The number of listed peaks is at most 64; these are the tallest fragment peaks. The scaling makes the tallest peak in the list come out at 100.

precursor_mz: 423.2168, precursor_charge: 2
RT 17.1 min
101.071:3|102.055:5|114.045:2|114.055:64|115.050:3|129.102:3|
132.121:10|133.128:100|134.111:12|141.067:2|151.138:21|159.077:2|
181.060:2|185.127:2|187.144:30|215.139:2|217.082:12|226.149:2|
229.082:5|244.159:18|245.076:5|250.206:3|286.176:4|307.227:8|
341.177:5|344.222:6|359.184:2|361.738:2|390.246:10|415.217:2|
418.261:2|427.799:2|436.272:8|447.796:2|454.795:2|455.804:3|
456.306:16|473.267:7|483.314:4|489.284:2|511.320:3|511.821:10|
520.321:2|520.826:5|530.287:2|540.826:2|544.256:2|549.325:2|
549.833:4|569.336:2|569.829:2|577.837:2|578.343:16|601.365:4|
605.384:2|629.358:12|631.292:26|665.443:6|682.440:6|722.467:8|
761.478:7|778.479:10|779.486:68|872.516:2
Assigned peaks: 185.13 [y1] | 286.18 [y2] | 415.22 [y3] | 544.26 [y4] | 631.29 [y5] | 215.14 [b2] | 187.14 [a2] | 102.06 [imm(E)]
Call: TLSEETR[+10.0083] - favoured, 75%
Observed mass: 844.419 Da

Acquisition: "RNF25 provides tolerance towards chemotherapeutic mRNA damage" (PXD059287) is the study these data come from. The sample under study is from Homo sapiens. The sample: strain: HAP1; material: cells; dose: 5 µM; time: 4 hours; extract: diGly (ubiquitin remnant) peptide enrichment. Protease: trypsin. Spectra were acquired by HCD fragmentation; the instrument was Q Exactive Plus.